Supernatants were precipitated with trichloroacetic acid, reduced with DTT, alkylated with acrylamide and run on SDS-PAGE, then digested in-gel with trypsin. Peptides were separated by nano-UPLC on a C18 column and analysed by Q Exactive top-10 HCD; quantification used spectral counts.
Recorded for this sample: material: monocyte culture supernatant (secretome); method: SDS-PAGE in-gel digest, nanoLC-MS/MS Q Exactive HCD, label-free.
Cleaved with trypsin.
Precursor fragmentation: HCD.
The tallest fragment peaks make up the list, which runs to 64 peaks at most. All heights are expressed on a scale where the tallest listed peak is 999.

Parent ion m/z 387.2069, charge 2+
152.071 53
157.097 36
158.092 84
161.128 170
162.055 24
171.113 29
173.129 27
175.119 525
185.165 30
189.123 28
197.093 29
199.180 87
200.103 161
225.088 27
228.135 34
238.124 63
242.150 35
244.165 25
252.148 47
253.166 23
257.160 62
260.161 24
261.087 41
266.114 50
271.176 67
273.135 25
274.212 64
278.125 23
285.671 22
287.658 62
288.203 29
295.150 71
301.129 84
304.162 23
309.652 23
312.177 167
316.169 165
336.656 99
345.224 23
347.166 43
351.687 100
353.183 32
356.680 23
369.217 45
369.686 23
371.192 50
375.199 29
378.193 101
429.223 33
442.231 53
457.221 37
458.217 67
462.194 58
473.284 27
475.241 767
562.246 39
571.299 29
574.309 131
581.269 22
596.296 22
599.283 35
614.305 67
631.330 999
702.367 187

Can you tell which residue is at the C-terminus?
That is arginine (R).

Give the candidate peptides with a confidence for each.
{"AAGVYHR": "99%"}

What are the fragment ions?
y1	175.119
y2	312.177
y3	475.241
y4	574.309
y4²⁺	287.658
y5	631.330
y5²⁺	316.169
y6	702.367
y6²⁺	351.687
b3	200.103
y1-NH3	158.092
y2-NH3	295.150
y3-NH3	458.217
y5-NH3	614.305
GV internal	157.097
AGV internal	228.135
YH-CO internal	273.135
YH internal	301.129
GVYH internal	457.221

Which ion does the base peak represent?
The annotation at m/z 631.330 is y5, which stands for the last 5 residues (GVYHR), charge 1+.

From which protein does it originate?
Tumor necrosis factor-inducible gene 6 protein (TNFAIP6, P98066), residues 34 to 40.

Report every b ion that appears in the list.
b3.

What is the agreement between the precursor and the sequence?
Since the calculated m/z is 387.2063, the error works out to +1.6 ppm.